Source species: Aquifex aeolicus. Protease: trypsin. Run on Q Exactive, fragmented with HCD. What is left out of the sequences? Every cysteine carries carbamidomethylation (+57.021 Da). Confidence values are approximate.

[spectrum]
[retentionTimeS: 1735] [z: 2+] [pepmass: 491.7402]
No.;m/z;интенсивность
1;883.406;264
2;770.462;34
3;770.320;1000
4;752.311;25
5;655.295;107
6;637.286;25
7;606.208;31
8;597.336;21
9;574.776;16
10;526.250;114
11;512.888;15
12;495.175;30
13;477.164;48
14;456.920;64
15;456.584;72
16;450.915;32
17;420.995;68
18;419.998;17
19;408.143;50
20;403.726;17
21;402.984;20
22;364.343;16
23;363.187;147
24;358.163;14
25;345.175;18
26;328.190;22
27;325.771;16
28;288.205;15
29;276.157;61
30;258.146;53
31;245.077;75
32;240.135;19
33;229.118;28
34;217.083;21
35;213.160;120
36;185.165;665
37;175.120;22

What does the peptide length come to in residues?
The peptide has 8 residues.

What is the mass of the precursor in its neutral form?
Result 981.466 Da; calc: (m/z − 1.00728) × 2.

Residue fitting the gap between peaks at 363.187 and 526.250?
Gap 163.063: tyrosine (Y), residue mass 163.063.

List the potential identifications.
VIDEYSEK
Match confidence: secure

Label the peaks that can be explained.
276.157,y2 +EK
363.187,y3 +S
526.250,y4 +Y
655.295,y5 +E
770.320,y6 +D
883.406,y7 +I
213.160,b2 +VI
328.190,b3 +D
258.146,y2-H2O
345.175,y3-H2O
637.286,y5-H2O
752.311,y6-H2O
185.165,a2
217.083,internal SE
229.118,internal ID
245.077,internal DE
358.163,internal IDE
408.143,internal DEY
495.175,internal DEYS

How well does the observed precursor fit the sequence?
Computed m/z 491.7400, giving +0.4 ppm error.

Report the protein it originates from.
Glutamine-dependent NAD(+) synthetase (nadE, O67091), residues 26 to 33.

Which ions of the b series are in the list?
b2 and b3.

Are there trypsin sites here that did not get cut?
No, none.